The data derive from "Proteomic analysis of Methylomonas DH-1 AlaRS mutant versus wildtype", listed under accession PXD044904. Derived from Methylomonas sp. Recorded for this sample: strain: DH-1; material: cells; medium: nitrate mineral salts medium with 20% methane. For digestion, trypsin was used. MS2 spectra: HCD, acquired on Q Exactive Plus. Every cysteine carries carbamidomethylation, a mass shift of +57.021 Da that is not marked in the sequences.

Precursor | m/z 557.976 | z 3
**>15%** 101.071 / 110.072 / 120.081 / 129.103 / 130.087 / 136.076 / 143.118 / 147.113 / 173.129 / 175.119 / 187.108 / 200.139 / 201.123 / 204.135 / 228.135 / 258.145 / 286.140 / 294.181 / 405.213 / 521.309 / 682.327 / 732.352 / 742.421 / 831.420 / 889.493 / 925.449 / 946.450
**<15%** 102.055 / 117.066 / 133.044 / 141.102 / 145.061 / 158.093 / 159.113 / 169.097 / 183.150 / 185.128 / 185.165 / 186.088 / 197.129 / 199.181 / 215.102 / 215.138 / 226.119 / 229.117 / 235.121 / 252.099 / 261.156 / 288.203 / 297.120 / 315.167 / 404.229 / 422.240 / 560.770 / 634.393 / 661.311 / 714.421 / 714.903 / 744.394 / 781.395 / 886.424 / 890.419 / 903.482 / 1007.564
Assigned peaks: 147.11 = y1; 294.18 = y2; 422.24 = y3; 521.31 = y4; 261.16 = y4(2+); 634.39 = y5; 714.90 = y12(2+); 145.06 = b2; 925.45 = b9; 129.10 = y1-18; 130.09 = y1-17; 404.23 = y3-18; 405.21 = y3-17; 226.12 = b3-18; 117.07 = a2; 315.17 = int(SVQ); 101.07 = immonium Q; 120.08 = immonium F
Proposed peptide: GSVQRPNADLLVQFK (confidence 0.99)
Molecular formula: C74H122N22O22
Calculated monoisotopic mass: 1670.9104 Da
Intensity explained: 30%
Cleavages seen: 8 of 14
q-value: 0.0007
Source protein: Cytochrome c-type biogenesis protein CcmE (ccmE, A0A177N621)
Measured neutral mass: 1670.906 Da